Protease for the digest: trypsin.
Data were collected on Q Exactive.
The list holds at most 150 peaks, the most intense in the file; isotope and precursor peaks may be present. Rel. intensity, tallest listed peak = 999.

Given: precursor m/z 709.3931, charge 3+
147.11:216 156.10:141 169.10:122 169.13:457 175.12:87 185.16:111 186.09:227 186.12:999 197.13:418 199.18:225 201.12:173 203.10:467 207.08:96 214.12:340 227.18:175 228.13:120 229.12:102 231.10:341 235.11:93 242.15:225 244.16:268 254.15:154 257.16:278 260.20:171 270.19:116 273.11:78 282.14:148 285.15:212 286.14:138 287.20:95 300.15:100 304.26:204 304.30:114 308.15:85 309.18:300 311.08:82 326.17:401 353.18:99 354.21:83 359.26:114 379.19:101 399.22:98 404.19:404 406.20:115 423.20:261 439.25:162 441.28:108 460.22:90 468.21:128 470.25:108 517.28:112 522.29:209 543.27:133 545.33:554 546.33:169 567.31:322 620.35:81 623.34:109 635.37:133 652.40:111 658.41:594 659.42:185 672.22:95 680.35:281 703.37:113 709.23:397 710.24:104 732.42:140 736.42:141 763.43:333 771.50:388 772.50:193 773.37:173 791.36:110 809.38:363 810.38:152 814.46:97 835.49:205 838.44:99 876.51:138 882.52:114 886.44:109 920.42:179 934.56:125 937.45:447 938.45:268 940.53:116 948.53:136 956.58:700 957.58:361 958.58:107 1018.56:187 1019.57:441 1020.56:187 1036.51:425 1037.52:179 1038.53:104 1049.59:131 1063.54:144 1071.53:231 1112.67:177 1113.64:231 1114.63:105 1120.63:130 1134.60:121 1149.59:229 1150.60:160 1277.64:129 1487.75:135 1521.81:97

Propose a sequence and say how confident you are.
TEDDLKALQGVGQLIGEVLK (very strong, 99%)

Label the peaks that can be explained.
y1 (147.11), a2 (203.10), int. GVG (214.12), b2 (231.10), y2 (260.20), int. IGE-H2O (282.14), int. QGV (285.15), int. GEV (286.14), int. IGE (300.15), y3 (359.26), int. IGEV (399.22), y8-H2O++ (441.28), y5 (545.33), y5 iso1 (546.33), y6 (658.41), y6 iso1 (659.42), y7 (771.50), b7 (773.37), y8-NH3 (882.52), b8 (886.44), y9 (956.58), y9 iso1 (957.58), y9 iso2 (958.58), b10 (1071.53), y11 (1112.67)

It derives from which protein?
26S proteasome regulatory subunit (TGGT1_228210, A0A125YUA9), residues 53 to 72.

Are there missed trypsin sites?
1 found, after K6.